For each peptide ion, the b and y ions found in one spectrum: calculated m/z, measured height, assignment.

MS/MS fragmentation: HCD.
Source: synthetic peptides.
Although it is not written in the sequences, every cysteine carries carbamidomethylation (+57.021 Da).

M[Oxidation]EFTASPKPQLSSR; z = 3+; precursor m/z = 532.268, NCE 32
175.119 5 y1
262.151 1 y2
277.085 29 b2
344.193 29 y6^2
349.183 6 y3
408.240 11 y7^2
424.154 18 b3
456.767 35 y8^2
462.267 11 y4
500.283 40 y9^2
525.201 2 b4
535.801 27 y10^2
586.325 68 y11^2
590.326 8 y5
659.859 67 y12^2
687.378 100 y6
724.381 13 y13^2
815.473 6 y7
912.526 24 y8
999.558 7 y9
1070.595 5 y10

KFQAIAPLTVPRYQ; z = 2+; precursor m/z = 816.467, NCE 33
147.076 39 y1
276.171 40 b2
310.140 21 y2
404.229 40 b3
466.241 5 y3
475.266 60 b4
487.277 4 y8^2
563.294 100 y4
588.350 33 b5
659.388 23 b6
662.362 30 y5
763.410 35 y6

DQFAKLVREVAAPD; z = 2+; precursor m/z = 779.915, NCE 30
134.045 2 y1
231.098 100 y2
244.093 29 b2
302.135 13 y3
391.161 17 b3
462.198 6 b4
544.298 6 b9^2
593.833 3 b10^2
629.351 19 b11^2
658.372 4 y12^2
664.870 23 b12^2
703.377 4 b6
713.396 7 b13^2
722.401 5 y13^2
757.384 8 y7
856.452 10 y8
969.536 18 y9
1097.631 10 y10
1168.668 10 y11
1186.658 7 b10
1257.695 13 b11
1315.737 5 y12
1328.732 38 b12

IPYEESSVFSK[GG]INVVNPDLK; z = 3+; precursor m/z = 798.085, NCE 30
147.113 12 y1
211.144 12 b2
260.197 31 y2
374.207 4 b3
375.224 4 y3
472.277 60 y4
503.250 6 b4
506.295 2 y9^2
586.320 40 y5
627.364 7 y10^2
632.293 8 b5
670.880 6 y11^2
685.388 54 y6
691.335 6 b11^2
719.325 5 b6
744.414 5 y12^2
747.877 4 b12^2
784.456 28 y7
804.899 2 b13^2
806.357 9 b7
854.433 4 b14^2
898.499 100 y8
905.425 20 b8
945.502 3 y16^2
960.989 3 b16^2
1010.023 5 y17^2
1011.583 46 y9
1052.494 17 b9
1067.029 11 b18^2
1091.555 5 y18^2
1139.526 6 b10
1253.721 3 y10
1340.753 7 y11
1381.663 4 b11
1487.822 4 y12

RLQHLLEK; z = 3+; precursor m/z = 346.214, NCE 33
147.113 33 y1
268.159 37 b4^2
270.192 18 b2
276.155 17 y2
320.195 2 y5^2
324.701 15 b5^2
389.239 12 y3
398.251 72 b3
502.324 5 y4
535.310 100 b4
639.382 2 y5
648.394 12 b5

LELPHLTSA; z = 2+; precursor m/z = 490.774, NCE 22
177.087 16 y2
243.134 100 b2
278.135 4 y3
356.218 15 b3
369.711 8 y7^2
391.219 1 y4
402.734 4 b7^2
434.232 1 y8^2
446.250 8 b8^2
528.278 9 y5
590.330 4 b5
625.330 54 y6
703.414 5 b6
738.414 99 y7
804.461 13 b7
867.457 24 y8
891.493 4 b8

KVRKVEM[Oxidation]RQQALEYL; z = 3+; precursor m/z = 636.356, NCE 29
132.102 22 y1
295.165 33 y2
424.208 1 y3
650.369 4 b10^2
685.888 11 b11^2
740.478 2 b6
742.430 21 b12^2
806.951 100 b13^2
888.483 23 b14^2

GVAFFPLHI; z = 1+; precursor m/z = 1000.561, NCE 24
269.161 16 y2
375.203 4 b4
479.298 100 y4
522.271 7 b5
619.324 4 b6
626.366 19 y5
732.408 13 b7
773.434 12 y6
844.472 8 y7
869.467 49 b8